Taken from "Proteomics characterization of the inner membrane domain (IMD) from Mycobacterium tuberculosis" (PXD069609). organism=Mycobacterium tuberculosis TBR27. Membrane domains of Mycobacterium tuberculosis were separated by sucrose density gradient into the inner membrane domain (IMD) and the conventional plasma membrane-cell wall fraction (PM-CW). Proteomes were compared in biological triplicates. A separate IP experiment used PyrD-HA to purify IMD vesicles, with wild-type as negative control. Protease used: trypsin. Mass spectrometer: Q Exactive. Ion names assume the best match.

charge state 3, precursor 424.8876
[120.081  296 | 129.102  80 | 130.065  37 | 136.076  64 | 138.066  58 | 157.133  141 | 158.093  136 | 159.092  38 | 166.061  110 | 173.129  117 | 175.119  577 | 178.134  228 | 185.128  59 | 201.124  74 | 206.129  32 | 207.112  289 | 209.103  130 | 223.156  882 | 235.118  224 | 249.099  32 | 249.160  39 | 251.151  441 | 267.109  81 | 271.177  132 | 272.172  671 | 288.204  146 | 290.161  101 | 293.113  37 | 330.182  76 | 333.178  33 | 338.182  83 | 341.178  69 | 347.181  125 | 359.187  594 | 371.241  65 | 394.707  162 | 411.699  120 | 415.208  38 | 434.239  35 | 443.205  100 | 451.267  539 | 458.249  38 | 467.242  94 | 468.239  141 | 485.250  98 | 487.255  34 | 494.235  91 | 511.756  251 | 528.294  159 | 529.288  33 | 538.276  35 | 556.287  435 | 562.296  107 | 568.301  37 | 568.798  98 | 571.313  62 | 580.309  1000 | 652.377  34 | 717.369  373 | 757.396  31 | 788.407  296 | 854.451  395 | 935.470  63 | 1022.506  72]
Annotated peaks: y1 +R 175.12, y2 +L 288.20, y3 +Y 451.27, y4 +E 580.31, y5 +H 717.37, y5++ 359.19, y6 +A 788.41, y6++ 394.71, y7 +F 935.47, y7++ 468.24, y8 +S 1022.51, y8++ 511.76, y9++ +I 568.30, b2 +HI 251.15, b3 +S 338.18, b4 +F 485.25, b5 +A 556.29, b6++ +H 347.18, b7++ +E 411.70, y1-NH3 158.09, y2-NH3 271.18, y3-NH3 434.24, y4-H2O 562.30, b4-H2O 467.24, b5-H2O 538.28, a2 223.16, a5 528.29, internal IS-CO 173.13, internal IS 201.12, internal AH 209.10, internal HE-H2O 249.10, internal HE 267.11, internal EY 293.11, internal SFAH 443.21, imm(F) 120.08, imm(Y) 136.08
Peptide call: HISFAHEYLR
Certainty: 0.99
Next best: none found
Modified residues: none
Elemental formula: C59H85N17O15
Bonds covered: 9 of 9
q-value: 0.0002
Species: Mycobacterium tuberculosis
Residues the ladder does not order: none